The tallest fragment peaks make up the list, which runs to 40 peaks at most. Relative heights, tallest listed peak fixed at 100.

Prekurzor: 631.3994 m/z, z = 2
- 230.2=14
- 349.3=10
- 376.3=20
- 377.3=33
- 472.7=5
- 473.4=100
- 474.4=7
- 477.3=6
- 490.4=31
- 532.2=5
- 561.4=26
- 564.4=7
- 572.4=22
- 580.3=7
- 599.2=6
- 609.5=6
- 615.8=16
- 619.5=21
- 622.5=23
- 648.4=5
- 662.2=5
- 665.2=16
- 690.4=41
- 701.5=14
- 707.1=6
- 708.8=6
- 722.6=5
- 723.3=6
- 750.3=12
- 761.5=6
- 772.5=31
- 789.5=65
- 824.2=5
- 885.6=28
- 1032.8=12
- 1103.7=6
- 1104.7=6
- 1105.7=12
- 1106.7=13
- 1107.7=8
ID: [TMT6plex]-FIAEVPK[TMT6plex] - 99%
Modifications: a TMT 6/10/11-plex tag on the N-terminus and a TMT 6/10/11-plex tag on K7
Molecular formula: C55[13C]8H102N10[15N]2O14
Calculated mass: 1260.7848 Da
Precursor error: -0.4 ppm
Protein match: Uncharacterized protein (PAPYR_3899, A0ABQ8UKW7)
Protein's organism: Paratrimastix pyriformis
Residues whose order the peaks leave open: none
Identified fragments: [(376.3, "y1"), (473.4, "y2"), (572.4, "y3"), (701.5, "y4"), (772.5, "y5"), (885.6, "y6"), (377.3, "b1"), (490.4, "b2"), (561.4, "b3"), (690.4, "b4"), (789.5, "b5"), (349.3, "a1"), (761.5, "a5"), (622.5, "prec-H2O^2"), (474.4, "y2 13C")]

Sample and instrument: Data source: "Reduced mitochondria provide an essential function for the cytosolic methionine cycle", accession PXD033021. Organism of origin: Paratrimastix pyriformis. Sample conditions: material: cells; tmt channels: differential centrifugation subcellular fractions (LOPIT). Protein digestion was performed with trypsin. Acquisition details: instrument Orbitrap Fusion, fragmentation CID. Low-resolution MS/MS; allow 0.5 m/z on fragment masses.